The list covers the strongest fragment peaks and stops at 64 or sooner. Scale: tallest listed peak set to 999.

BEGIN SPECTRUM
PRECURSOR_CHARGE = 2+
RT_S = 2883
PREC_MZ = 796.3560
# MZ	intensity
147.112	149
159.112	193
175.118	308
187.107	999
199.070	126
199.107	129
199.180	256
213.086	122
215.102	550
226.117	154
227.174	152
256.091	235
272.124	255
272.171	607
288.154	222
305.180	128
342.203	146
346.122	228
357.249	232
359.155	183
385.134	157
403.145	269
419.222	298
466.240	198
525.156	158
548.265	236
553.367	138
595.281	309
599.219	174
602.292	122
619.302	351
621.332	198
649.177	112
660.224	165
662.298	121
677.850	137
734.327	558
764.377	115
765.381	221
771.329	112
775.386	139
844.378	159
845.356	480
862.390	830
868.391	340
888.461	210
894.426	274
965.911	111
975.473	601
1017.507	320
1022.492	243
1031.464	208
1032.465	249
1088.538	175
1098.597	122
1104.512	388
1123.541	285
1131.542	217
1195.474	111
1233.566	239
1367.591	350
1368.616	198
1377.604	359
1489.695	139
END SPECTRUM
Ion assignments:
147.112 y1
305.180 y3
419.222 y4
548.265 y5
619.302 y6
734.327 y7
862.390 y8
975.473 y9
1104.512 y10
1377.604 y13
215.102 b2
272.124 b3
359.155 b4
288.154 y3-NH3
844.378 y8-H2O
845.356 y8-NH3
187.107 a2
346.122 SEE internal
403.145 GSEE internal
Best match: DVGSEEIQDAENSAK (0.99)
Modified residues: none; Chemical formula: C63H102N18O30; Bonds covered: 12 of 14; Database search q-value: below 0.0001; Organism: Homo sapiens; Residues whose order the peaks leave open: D1-V2, S13-A14

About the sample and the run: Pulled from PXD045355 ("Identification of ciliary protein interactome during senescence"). Species sampled: Homo sapiens. The sample: strain: RPTEC/TERT1; material: renal proximal tubular epithelial cells; genotype: APEX2 only; extract: streptavidin enrichment of biotinylated proteins. Protease for the digest: trypsin. Data acquired on Q Exactive.